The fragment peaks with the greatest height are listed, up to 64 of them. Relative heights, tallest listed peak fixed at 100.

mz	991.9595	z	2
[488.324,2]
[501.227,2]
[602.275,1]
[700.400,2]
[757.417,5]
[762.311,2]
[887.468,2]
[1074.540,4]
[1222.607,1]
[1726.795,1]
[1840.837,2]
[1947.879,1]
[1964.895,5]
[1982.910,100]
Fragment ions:
488.324 → y4+
700.400 → y6+
757.417 → y7+
1074.540 → y10+
1840.837 → y16+
501.227 → b5+
602.275 → b6+
762.311 → b7+
1982.910 → prec+
Shortlist:
* AADKDTC[Carbamidomethyl]FSTEGPN[Deamidated]LVTR (prob. 85%)
* something unlisted (prob. 15%)
Monoisotopic mass: 1981.9051 Da; Mass error: -0.3 ppm; Matched intensity: 92%; Bonds covered: 8 of 17; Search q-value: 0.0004

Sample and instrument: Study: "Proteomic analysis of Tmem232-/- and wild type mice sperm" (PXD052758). Sample source (organism): Mus musculus. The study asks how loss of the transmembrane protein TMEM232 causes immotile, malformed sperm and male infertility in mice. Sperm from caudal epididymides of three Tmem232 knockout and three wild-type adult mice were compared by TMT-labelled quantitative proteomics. The digestion used trypsin. Spectrometer: timsTOF Pro. Processing: isotope clusters collapsed and converted to charge 1; other peaks left as measured.